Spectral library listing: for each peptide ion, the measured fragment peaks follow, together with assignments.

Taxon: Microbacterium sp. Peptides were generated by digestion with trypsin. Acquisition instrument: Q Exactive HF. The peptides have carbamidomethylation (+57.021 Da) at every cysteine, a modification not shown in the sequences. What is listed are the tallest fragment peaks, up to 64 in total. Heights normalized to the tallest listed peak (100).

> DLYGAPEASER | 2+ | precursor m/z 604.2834
136.075  77.5 <immonium Y>
201.123  58.6 <a2>
213.407  6.9
221.092  23.1 <int YG>
229.117  8.0 <b2>
357.178  5.8
462.229  9.4 <y4>
688.326  100.0 <y6>
759.373  9.7 <y7>
816.379  54.2 <y8>
979.451  24.4 <y9>
Probability correct: 99%

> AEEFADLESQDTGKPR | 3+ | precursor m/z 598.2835
155.082  36.6
166.086  10.0
173.092  100.0 <a2>
175.119  8.5 <y1>
201.087  79.3 <b2>
201.123  14.9 <int DL-CO>
229.118  11.0 <int DL>
231.112  12.6
249.123  13.9 <int EF-CO>
272.170  32.4 <y2>
274.023  8.3
277.118  8.7 <int EF>
330.129  11.7 <b3>
334.139  16.5 <int FAD>
445.170  13.6
457.287  9.8 <y4>
558.334  37.2 <y5>
673.364  32.9 <y6>
888.449  77.0 <y8>
999.498  9.9 <y9-H2O>
1017.486  45.9 <y9>
1130.595  11.1 <y10>
1245.619  12.6 <y11>
Probability correct: 99%

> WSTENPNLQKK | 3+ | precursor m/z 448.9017
102.056  12.9 <immonium E>
129.102  56.3 <y1-H2O>
130.065  38.3
130.086  5.0 <y1-NH3>
132.081  41.0
143.081  4.5
147.113  14.2 <y1>
156.081  4.9
159.077  5.5
159.091  100.0 <immonium W>
161.093  3.9
170.060  57.0
171.077  13.9
175.119  16.5
189.087  7.7
195.077  4.1
203.103  5.0
210.558  3.8
212.102  16.3
213.506  3.8
226.083  5.6
231.098  6.9
242.150  4.5
257.092  8.0
275.208  5.2 <y2>
300.119  7.8
328.170  5.2
330.148  5.0
355.712  4.5 <y6-NH3(2+)>
364.226  12.5 <y6(2+)>
385.256  5.4 <y3-H2O>
442.253  6.0
476.770  4.5
516.349  5.5 <y4>
528.327  22.8
601.226  4.2 <b5-NH3>
613.367  7.4 <y5-NH3>
630.396  4.7 <y5>
647.341  4.1
710.426  4.4 <y6-NH3>
727.446  38.5 <y6>
841.486  13.1 <y7>
Probability correct: 99%